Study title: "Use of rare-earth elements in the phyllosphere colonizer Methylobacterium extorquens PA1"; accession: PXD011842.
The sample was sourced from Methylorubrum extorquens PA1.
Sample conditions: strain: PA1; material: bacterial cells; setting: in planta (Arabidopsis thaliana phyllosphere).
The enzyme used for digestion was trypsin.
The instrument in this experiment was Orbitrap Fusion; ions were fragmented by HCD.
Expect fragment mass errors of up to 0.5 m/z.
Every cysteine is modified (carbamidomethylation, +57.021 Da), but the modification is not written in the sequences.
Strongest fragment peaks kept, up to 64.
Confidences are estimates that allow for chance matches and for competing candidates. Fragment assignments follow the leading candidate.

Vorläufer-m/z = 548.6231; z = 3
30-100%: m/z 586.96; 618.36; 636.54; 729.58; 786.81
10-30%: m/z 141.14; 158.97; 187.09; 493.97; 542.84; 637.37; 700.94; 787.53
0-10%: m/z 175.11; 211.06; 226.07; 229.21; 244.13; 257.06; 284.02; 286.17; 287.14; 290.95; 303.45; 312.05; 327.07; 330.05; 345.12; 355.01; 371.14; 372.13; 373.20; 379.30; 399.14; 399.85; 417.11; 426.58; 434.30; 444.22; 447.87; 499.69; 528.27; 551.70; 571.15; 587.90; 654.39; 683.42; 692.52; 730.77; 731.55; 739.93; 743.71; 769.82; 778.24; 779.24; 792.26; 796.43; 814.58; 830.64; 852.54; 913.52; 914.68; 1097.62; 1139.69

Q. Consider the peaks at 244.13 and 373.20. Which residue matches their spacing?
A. A residue mass of 129.04, that of glutamate (E), matches the observed gap of 129.07.

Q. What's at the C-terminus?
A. Arginine, i.e. R.

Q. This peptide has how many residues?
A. Residues: 15.

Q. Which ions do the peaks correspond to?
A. y1 = 175.11; y3 = 434.30; y5 = 618.36; y6 = 731.55; y7 = 830.64; y8^2 = 493.97; y10^2 = 586.96; y11^2 = 636.54; y12^2 = 700.94; y13^2 = 729.58; y14^2 = 786.81; b2 = 187.09; b3 = 244.13; b4 = 373.20; b9 = 913.52; b11 = 1097.62; y2-NH3 = 286.17; b3-H2O = 226.07; b4-H2O = 355.01; b8-H2O = 796.43; a2 = 158.97; a5 = 444.22; b9 isotope = 914.68

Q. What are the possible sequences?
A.
1) ADGEVADRVIALMQR	secure, 99%

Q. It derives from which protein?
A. General stress protein 17M-like domain-containing protein (KEC54_04070, A0AAX3WH18), residues 160 to 174.

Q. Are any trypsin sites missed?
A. 1, located after R8.

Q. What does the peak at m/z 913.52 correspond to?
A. Peak at m/z 913.52, assigned b9: the first 9 residues (ADGEVADRV), charge 1+.

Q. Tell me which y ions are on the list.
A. y1, y3, y5, y6, y7, y8, y10, y11, y12, y13 and y14.